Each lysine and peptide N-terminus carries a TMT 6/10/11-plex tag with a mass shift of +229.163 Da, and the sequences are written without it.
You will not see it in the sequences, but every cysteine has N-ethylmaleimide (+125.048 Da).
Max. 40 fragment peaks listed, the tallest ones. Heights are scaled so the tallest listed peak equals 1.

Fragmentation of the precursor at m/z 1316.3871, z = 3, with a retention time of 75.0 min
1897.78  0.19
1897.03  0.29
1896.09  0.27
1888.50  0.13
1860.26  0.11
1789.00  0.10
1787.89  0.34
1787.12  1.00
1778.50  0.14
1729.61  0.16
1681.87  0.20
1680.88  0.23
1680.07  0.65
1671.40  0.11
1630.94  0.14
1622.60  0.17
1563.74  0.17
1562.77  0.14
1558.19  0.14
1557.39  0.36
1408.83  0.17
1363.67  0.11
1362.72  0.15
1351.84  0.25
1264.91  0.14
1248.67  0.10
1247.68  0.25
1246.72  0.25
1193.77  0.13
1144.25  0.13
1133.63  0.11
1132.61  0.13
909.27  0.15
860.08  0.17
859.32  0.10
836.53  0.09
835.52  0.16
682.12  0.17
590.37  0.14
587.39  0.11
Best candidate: KTFPTVNPSTGEVICQVAEGNKEDVDK (0.90)
PTMs: only the fixed ones; Calculated monoisotopic mass: 3946.1169 Da; Precursor mass error: +5.7 ppm; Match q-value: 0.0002; Protein: Aldehyde dehydrogenase, mitochondrial (Aldh2, P47738); Protein's organism: Mus musculus; Order taken from the database: T2-F3, P4-V6, P8-E12, I14-V17, A18-E19, G20-K22, E23-D24, V25-K27
Annotated peaks:
- b1, 587.39
- y3, 590.37
- y8++, 682.12
- b3, 835.52
- b3 isotope, 836.53
- b12++, 859.32
- b13++, 909.27
- b6, 1132.61
- b6 isotope, 1133.63
- b7, 1246.72
- b7 isotope, 1247.68
- y8, 1362.72
- y8 isotope, 1363.67
- b22++, 1557.39
- y10, 1562.77

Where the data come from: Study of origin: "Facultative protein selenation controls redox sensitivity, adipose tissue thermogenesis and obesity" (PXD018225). The sample under study is from Mus musculus. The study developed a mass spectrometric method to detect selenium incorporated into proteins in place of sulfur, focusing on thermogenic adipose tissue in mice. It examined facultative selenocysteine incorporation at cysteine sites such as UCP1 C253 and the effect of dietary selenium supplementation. Digestion of the proteins employed trypsin. The mass spectrometer used was LTQ Orbitrap Velos, with CID as the fragmentation method. Low-resolution MS/MS; allow 0.5 m/z on fragment masses.